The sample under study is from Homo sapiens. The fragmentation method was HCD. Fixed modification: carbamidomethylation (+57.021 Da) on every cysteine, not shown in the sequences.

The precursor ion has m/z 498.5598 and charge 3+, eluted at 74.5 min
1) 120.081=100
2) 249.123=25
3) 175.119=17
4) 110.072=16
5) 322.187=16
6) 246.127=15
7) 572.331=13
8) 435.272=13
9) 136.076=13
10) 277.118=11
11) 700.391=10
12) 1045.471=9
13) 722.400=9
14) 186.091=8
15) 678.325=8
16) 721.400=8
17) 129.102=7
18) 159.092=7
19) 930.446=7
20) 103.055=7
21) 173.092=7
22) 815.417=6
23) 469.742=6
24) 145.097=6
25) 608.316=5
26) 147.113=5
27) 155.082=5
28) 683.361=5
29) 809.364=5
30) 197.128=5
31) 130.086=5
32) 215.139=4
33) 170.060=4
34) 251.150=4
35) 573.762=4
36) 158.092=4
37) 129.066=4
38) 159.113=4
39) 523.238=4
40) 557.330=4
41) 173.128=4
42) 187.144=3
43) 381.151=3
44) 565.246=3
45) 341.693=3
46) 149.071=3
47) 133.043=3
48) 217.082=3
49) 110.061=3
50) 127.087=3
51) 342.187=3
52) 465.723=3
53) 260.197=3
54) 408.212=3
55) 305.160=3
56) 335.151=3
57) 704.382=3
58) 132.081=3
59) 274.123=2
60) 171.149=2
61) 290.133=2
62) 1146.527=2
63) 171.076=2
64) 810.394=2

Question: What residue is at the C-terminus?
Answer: It is arginine (R).

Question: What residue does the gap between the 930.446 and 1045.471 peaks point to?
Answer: Spacing 115.025 -> aspartate (D), residue mass 115.027.

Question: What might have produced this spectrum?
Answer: FEATDDDQHLFR
P(correct): 99%
Alternatives: none

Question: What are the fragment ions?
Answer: 110.072 immonium H, 120.081 immonium F, 145.097 internal AT-CO, 155.082 internal AT-H2O, 158.092 y1-NH3, 173.092 internal AT, 175.119 y1, 217.082 internal TD, 249.123 a2, 251.150 internal HL, 277.118 b2, 305.160 y2-NH3, 322.187 y2, 342.187 y5-NH3(2+), 381.151 internal DQH, 408.212 y6(2+), 435.272 y3, 465.723 y7(2+), 523.238 y8(2+), 565.246 y9-NH3(2+), 572.331 y4, 573.762 y9(2+), 683.361 y5-NH3, 700.391 y5, 815.417 y6, 930.446 y7, 1045.471 y8, 1146.527 y9

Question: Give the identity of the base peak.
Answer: Ion: immonium F. m/z: 120.081. Corresponds to the immonium ion of phenylalanine.

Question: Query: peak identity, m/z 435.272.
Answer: m/z 435.272 is due to y3, that is, the last 3 residues (LFR), charge 1+.

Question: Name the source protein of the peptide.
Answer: Cadherin-17 (CDH17, Q12864), residues 688 to 699.